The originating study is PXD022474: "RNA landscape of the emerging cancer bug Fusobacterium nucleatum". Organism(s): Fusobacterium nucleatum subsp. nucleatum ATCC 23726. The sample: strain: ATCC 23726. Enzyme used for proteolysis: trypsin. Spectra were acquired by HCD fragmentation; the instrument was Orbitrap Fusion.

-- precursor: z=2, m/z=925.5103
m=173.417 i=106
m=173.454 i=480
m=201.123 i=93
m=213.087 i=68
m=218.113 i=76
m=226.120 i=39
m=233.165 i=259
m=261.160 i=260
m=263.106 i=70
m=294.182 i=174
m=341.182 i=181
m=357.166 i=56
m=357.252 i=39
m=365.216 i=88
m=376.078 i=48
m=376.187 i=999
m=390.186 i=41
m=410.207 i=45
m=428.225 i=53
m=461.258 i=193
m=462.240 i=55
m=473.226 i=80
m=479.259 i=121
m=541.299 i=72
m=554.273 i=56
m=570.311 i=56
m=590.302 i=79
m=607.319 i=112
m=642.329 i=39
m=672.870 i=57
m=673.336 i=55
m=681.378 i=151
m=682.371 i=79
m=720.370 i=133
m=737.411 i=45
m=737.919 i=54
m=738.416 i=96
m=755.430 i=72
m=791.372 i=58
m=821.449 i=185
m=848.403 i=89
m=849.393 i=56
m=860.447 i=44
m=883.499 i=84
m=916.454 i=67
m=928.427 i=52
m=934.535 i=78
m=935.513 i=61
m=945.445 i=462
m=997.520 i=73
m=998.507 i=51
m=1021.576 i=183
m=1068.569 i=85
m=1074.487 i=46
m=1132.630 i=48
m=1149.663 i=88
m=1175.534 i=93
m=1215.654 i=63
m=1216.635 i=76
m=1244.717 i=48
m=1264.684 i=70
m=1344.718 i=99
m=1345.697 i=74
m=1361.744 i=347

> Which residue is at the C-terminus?
Lysine (K).

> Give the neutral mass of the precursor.
Take the m/z, subtract 1.00728, multiply what remains by 2, and you get 1849.006 Da.

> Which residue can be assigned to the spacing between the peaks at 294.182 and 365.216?
Observed difference: 71.034. Matching residue: alanine (A). Residue mass: 71.037.

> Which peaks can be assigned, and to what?
b3 (376.187); y12 (1361.744); b2 (261.160); a2 (233.165); y7 (821.449); y9 (1021.576); PDK internal (341.182); y2 (294.182); y12²⁺ (681.378); y4 (479.259); y5 (607.319); y12-NH3 (1344.718); y13²⁺+i (738.416); SI internal (201.123); y3 (365.216); y10 (1149.663); y5-NH3 (590.302); y8 (934.535); PDKSI internal (541.299); y11 (1264.684); PD internal (213.087); y12-NH3²⁺ (672.870); y4-NH3 (462.240); y13²⁺ (737.919); y10-NH3 (1132.630); y15-NH3²⁺ (860.447)

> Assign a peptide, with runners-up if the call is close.
LFDLPDKSITLQNAFK (confidence 99%)

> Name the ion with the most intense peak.
Ion: b3. m/z: 376.187. Corresponds to the first 3 residues (LFD), charge 1+.

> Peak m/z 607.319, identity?
m/z 607.319: y5, the last 5 residues (QNAFK), charge 1+.